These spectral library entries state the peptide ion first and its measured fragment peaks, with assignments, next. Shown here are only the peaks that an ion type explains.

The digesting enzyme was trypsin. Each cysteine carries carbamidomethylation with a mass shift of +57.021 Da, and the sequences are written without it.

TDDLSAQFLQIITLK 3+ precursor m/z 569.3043
101.067   14 (imm. Q) / 332.094   52 (b3) / 361.237   58 (y3) / 389.208   14 (internal QFL)
445.184   14 (b4) / 474.316   62 (y4) / 514.217   19 (b5-H2O) / 532.213   19 (b5)
543.331   14 (y9-H2O^2+) / 587.408   39 (y5) / 603.255   28 (b6) / 697.458   30 (y6-H2O)
698.436   47 (y6-NH3) / 713.294   18 (b7-H2O) / 714.310   10 (b7-NH3) / 715.460   100 (y6)
731.328   45 (b7) / 811.505   14 (y7-NH3) / 828.550   52 (y7) / 860.372   25 (b8-H2O)
878.379   63 (b8) / 975.619   61 (y8) / 1101.545   6 (b10-H2O) / 1119.500   8 (b10)
Match confidence: 99%

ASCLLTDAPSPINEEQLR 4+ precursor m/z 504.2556
157.110   30 (y1-H2O) / 158.098   33 (y1-NH3) / 175.126   66 (y1) / 271.179   37 (y2-NH3)
301.101   100 (b3-H2O) / 319.117   48 (b3) / 399.246   52 (y3-NH3) / 416.257   44 (y3)
432.198   22 (b4) / 527.297   39 (y4-H2O) / 545.289   32 (b5) / 656.340   23 (y5-H2O)
674.339   63 (y5) / 771.341   30 (y6-NH3) / 788.382   45 (y6) / 884.425   26 (y7-NH3)
901.446   55 (y7) / 998.481   29 (b10-H2O) / 998.554   37 (y8) / 1085.527   28 (y9)
Match confidence: 95%
Alternatives: ASCLLTNAPSPINEEQLR with an M+1 precursor, probability 5%

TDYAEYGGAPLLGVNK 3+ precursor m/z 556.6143
189.089   13 (a2) / 217.090   30 (b2) / 226.122   51 (internal GAP) / 261.157   70 (y2)
278.112   20 (internal YGG) / 324.235   27 (internal PLL) / 350.138   18 (internal DYA) / 360.222   18 (y3)
362.140   15 (b3-H2O) / 370.735   25 (y7^2+) / 380.148   39 (b3) / 381.253   29 (internal PLLG)
384.232   14 (internal LGVN) / 417.250   93 (y4) / 423.192   13 (a4) / 433.173   18 (b4-H2O)
451.173   13 (b4) / 530.335   79 (y5) / 552.241   13 (a5) / 562.215   15 (b5-H2O)
580.239   25 (b5) / 643.411   50 (y6) / 740.455   100 (y7) / 868.543   13 (y9)
925.547   17 (y10)
Match confidence: 99%

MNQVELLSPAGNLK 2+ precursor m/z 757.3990
104.055   23 (imm. M) / 218.100   20 (a2) / 229.068   40 (b2-NH3) / 243.114   66 (internal AGN)
246.095   74 (b2) / 256.134   26 (internal SPA) / 260.200   25 (y2) / 340.163   95 (internal PAGN)
342.203   25 (internal VEL) / 356.197   24 (internal AGNL) / 357.120   53 (b3-NH3) / 374.154   100 (b3)
374.247   20 (y3) / 414.244   34 (y4-NH3) / 431.256   43 (y4) / 453.259   23 (internal PAGNL)
473.211   20 (b4) / 485.269   24 (y5-NH3) / 502.307   21 (y5) / 582.313   41 (y6-NH3)
599.355   83 (y6) / 686.380   97 (y7) / 781.463   21 (y8-H2O) / 799.471   50 (y8)
912.540   40 (y9) / 1041.611   33 (y10) / 1140.613   24 (b11)
Match confidence: 99%